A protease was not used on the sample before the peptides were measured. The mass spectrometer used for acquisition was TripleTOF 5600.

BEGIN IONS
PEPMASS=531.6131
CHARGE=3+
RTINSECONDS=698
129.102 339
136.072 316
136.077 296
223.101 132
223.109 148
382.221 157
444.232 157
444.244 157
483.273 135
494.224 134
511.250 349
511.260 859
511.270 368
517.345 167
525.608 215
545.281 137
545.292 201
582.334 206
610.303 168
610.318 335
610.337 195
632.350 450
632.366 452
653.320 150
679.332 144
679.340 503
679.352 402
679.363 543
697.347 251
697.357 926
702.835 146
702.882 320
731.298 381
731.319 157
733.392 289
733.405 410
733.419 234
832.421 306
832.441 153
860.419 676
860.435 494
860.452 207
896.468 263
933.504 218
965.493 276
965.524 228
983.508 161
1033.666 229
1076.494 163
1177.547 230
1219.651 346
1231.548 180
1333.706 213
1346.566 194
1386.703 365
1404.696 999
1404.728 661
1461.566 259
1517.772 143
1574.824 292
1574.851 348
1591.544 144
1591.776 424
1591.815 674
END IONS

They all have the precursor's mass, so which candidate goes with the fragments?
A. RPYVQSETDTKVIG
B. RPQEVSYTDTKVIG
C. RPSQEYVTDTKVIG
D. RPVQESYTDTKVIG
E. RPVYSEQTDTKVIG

Option B. Tally of matched b and y ions: 8 for A, 14 for B, 8 for C, 12 for D and 8 for E.

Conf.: confident, 99%
Peak identities: y6 632.366, y7 +T 733.405, y8 +Y 896.468, y9 +S 983.508, b3 +RPQ 382.221, b4 +E 511.260, b5 +V 610.337, b6 +S 697.357, b7 +Y 860.419, b9 +TD 1076.494, b10 +T 1177.547, b11^2+ +K 653.320, b12 +V 1404.696, b13 +I 1517.772, y9-18 965.493, b4-17 494.224, b6-18 679.352, b12-18 1386.703, a5 582.334, a7 832.421, precursor-18^3+ 525.608, internal DTKV 444.244, Y immonium 136.077